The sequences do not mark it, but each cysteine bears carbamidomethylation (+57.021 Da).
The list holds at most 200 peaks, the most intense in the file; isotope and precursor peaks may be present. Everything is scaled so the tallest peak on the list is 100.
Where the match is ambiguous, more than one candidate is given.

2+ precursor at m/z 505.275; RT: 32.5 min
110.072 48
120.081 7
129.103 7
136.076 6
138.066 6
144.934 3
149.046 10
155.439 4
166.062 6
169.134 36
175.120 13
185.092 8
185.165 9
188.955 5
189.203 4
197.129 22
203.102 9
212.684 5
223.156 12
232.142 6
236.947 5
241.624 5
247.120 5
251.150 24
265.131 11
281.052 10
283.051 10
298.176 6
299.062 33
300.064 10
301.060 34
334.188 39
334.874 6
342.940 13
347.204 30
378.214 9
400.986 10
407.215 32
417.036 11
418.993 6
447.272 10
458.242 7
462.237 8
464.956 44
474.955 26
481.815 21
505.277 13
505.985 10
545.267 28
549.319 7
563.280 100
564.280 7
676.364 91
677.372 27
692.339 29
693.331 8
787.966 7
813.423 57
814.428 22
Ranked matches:
- PVHITDATR (0.99)
Modified residues: none
Cleavages seen: 5 of 8
Taxon: Homo sapiens
Precursor neutral mass: 1008.535 Da
Order not shown by the fragments: P1-V2, T5-D6, A7-T8
Peak labels:
* 110.072 = imm(H)
* 169.134 = a2+
* 175.120 = y1+
* 197.129 = b2+
* 223.156 = internal HI-CO
* 251.150 = internal HI
* 334.188 = b3+
* 347.204 = y3+
* 407.215 = y7++
* 447.272 = b4+
* 505.277 = parent++
* 545.267 = y5-H2O+
* 563.280 = y5+
* 564.280 = y5+ isotope
* 676.364 = y6+
* 677.372 = y6+ isotope
* 813.423 = y7+
* 814.428 = y7+ isotope

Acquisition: Biological source: Homo sapiens. The peptide ions were fragmented by HCD.